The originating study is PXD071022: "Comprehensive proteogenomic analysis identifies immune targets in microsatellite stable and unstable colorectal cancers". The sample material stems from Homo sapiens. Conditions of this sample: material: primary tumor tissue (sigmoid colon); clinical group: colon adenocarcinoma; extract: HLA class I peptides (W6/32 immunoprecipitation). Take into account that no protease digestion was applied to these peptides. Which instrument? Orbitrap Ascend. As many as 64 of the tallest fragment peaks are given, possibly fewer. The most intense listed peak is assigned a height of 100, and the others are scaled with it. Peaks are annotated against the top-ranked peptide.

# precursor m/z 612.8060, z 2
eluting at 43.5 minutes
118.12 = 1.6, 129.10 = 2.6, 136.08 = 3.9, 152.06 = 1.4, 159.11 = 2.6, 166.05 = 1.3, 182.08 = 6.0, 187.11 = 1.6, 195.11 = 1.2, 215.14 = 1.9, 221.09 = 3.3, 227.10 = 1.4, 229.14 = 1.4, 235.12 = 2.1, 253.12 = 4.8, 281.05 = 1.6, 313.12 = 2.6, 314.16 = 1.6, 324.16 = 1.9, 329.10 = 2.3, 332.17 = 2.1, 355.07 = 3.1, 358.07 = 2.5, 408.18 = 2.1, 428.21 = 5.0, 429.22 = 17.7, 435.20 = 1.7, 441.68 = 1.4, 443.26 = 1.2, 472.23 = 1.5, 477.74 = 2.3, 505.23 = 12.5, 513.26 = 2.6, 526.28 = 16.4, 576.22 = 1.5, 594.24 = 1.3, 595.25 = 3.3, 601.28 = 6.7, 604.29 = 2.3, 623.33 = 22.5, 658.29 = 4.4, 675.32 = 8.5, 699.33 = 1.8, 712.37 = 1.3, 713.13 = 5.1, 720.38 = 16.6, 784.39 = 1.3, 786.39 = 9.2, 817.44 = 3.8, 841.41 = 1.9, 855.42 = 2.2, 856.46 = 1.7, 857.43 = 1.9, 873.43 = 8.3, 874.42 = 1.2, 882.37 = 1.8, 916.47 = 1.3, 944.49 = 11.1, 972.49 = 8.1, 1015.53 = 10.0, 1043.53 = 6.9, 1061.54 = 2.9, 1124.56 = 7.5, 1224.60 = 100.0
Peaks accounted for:
182.08  y1
408.18  y3
505.23  y4
699.33  y6
235.12  b2
332.17  b3
429.22  b4
526.28  b5
623.33  b6
720.38  b7
817.44  b8
1043.53  b10
972.49  y9-H2O
314.16  b3-H2O
513.26  b10-H2O 2+
1015.53  a10
604.29  precursor-NH3 2+
1224.60  precursor
324.16  int(PPE)
136.08  Imm-Y
Possible peptides:
1. HPPPPPPPPEY (99%)
Elemental formula: C60H81N13O15; Calculated mass: 1223.5975 Da; Cleavages seen: 8 of 10; Source protein: Heterogeneous nuclear ribonucleoprotein L (HNRNPL, P14866); Protein positions: 365-375; Taxon: Homo sapiens; Order not shown by the fragments: H1-P2, P9-E10